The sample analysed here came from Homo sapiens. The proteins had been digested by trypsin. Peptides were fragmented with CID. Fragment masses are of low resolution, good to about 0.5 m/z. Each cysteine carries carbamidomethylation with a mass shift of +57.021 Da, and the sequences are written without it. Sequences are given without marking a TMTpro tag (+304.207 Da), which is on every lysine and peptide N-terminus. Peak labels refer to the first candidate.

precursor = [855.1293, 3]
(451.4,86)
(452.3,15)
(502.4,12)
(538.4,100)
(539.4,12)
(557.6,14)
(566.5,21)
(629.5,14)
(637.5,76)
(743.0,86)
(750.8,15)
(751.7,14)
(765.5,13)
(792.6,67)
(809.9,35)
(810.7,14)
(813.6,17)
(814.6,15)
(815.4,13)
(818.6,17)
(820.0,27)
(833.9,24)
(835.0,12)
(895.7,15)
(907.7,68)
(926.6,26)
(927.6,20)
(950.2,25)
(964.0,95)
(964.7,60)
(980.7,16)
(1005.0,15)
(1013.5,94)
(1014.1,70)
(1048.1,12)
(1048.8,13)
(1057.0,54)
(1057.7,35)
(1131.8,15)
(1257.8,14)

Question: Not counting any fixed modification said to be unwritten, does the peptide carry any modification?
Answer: No reportable modification.

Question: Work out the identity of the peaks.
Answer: 451.4 = y1 | 452.3 = y1 13C | 538.4 = y2 | 539.4 = y2 13C | 566.5 = b2 | 629.5 = b8(2+) | 637.5 = y3 | 743.0 = b10(2+) | 750.8 = y4 | 765.5 = b4 | 792.6 = b11(2+) | 907.7 = b13(2+) | 964.0 = y14(2+) or b14(2+) | 980.7 = y6 | 1013.5 = b15(2+) | 1057.0 = b16(2+) | 1257.8 = b8

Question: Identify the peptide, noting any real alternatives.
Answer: NFAQSNQYQVVDDIVSK
Confidence: 99%
Competing matches: none in contention

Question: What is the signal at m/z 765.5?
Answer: m/z 765.5, ion b4, the first 4 residues (NFAQ), charge 1+.

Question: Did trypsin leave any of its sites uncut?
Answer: None present.

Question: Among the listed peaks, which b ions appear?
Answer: b2, b4, b8, b10, b11, b13, b15 and b16.

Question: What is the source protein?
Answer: Protein DBF4 homolog A (DBF4, Q9UBU7), residues 317 to 333.